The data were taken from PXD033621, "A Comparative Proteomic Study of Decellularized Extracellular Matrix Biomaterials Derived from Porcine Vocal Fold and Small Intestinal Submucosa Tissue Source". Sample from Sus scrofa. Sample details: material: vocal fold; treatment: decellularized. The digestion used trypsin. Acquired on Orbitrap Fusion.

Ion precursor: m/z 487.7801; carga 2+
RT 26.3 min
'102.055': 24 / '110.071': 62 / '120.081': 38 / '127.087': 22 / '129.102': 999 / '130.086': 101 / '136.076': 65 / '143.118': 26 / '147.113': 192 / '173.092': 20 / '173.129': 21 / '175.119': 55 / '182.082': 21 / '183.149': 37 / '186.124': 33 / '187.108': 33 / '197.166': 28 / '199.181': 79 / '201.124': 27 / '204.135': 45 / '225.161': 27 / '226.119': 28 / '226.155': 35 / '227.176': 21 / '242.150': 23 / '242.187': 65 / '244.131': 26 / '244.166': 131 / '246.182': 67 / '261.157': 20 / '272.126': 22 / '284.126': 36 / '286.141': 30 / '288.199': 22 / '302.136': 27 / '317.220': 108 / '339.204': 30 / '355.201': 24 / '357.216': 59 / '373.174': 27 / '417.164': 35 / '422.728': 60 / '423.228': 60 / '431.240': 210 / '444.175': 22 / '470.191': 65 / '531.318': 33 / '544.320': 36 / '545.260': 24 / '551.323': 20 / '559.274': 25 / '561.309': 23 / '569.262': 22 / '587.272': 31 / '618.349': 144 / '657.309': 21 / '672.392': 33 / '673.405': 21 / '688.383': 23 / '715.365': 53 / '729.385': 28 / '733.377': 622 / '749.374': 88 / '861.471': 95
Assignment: LKDSVDAVK
Match probability: 0.99
Also possible: none
Mods: none | Formula: C42H75N11O15 | Calculated mass: 973.5444 Da | Share of listed intensity explained: 70% | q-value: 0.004 | Measured neutral mass: 973.546 Da | Residues whose order the peaks leave open: V5-D6
What each peak is: 129.102: y1-H2O, 130.086: y1-NH3, 147.113: y1, 187.108: SV internal, 225.161: b2-NH3, 242.187: b2, 244.131: KD internal, 246.182: y2, 284.126: DSV-H2O internal, 286.141: VDA internal, 302.136: DSV internal, 317.220: y3, 339.204: b3-H2O, 357.216: b3, 373.174: SVDA internal, 417.164: DSVD internal, 422.728: y8-NH3 2+, 423.228: y8-NH3 2+ M+1, 431.240: y8 2+, 531.318: y5, 618.349: y6, 715.365: y7-H2O, 729.385: b7, 733.377: y7, 861.471: y8